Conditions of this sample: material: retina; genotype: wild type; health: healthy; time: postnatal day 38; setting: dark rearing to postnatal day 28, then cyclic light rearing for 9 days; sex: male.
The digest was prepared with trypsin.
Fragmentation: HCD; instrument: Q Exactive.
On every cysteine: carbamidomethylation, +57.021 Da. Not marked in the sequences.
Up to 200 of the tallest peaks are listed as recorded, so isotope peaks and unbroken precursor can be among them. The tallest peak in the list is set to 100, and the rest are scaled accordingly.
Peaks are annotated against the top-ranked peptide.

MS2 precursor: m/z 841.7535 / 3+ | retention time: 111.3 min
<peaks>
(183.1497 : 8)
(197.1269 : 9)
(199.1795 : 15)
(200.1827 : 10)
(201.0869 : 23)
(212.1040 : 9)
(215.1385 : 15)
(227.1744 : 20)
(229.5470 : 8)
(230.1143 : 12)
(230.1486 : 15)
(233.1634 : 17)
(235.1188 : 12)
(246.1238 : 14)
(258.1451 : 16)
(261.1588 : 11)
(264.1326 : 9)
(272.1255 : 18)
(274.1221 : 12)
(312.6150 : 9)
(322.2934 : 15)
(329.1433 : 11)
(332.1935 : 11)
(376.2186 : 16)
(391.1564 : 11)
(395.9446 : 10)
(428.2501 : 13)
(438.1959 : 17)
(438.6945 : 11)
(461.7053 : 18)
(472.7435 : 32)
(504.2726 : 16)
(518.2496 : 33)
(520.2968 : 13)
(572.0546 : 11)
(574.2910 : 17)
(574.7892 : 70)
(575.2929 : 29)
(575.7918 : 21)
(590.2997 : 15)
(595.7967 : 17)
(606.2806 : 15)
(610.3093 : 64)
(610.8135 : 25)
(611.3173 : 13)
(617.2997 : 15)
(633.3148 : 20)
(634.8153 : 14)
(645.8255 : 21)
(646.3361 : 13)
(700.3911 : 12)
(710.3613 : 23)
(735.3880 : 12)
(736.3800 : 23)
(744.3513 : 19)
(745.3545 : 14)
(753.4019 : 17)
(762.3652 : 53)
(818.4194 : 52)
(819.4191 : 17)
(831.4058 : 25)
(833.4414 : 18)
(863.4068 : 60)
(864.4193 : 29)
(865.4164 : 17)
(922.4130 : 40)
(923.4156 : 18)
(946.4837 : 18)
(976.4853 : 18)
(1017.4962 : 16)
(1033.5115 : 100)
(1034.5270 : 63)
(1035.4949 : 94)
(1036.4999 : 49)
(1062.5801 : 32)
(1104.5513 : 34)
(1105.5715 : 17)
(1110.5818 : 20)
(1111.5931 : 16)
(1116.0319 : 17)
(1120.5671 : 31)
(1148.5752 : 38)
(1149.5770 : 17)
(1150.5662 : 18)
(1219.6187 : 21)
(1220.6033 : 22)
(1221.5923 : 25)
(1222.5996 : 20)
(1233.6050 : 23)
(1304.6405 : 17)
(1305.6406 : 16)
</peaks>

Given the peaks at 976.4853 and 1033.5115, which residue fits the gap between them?
Gap: 57.0262 | Match: glycine (G) | Residue mass: 57.0215

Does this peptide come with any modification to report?
Nope.

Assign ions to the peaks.
376.2186 is y3, 504.2726 is y4, 633.3148 is y5, 863.4068 is y7, 976.4853 is y8, 1033.5115 is y9, 1104.5513 is y10, 1233.6050 is y11, 617.2997 is y11++, 1304.6405 is y12, 235.1188 is b2, 762.3652 is b7, 922.4130 is b8, 461.7053 is b8++, 1035.4949 is b9, 518.2496 is b9++, 1148.5752 is b10, 574.7892 is b10++, 1219.6187 is b11, 610.3093 is b11++, 645.8255 is b12++, 710.3613 is b13++, 258.1451 is y2-NH3, 744.3513 is y6-H2O, 736.3800 is y14-NH3++, 1017.4962 is b9-H2O, 1116.0319 is b21-H2O++, 197.1269 is internal TL-H2O, 199.1795 is internal LI-CO, 201.0869 is internal AE, 212.1040 is internal QT-H2O, 215.1385 is internal TL, 227.1744 is internal LI, 230.1143 is internal QT, 272.1255 is internal AAE, 274.1221 is internal LC, 329.1433 is internal AEAG, 575.2929 is b10++ isotope, 575.7918 is b10++ 2nd isotope, 610.8135 is b11++ isotope, 611.3173 is b11++ 2nd isotope, 745.3545 is y6-H2O isotope, 923.4156 is b8 isotope, 1036.4999 is b9 isotope, 1149.5770 is b10 isotope, 1305.6406 is y12 isotope

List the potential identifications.
HPDPTTLCLIAAEAGLTEEQTQK
Estimated probability: 0.99

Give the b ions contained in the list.
b2, b7, b8, b9, b10, b11, b12 and b13.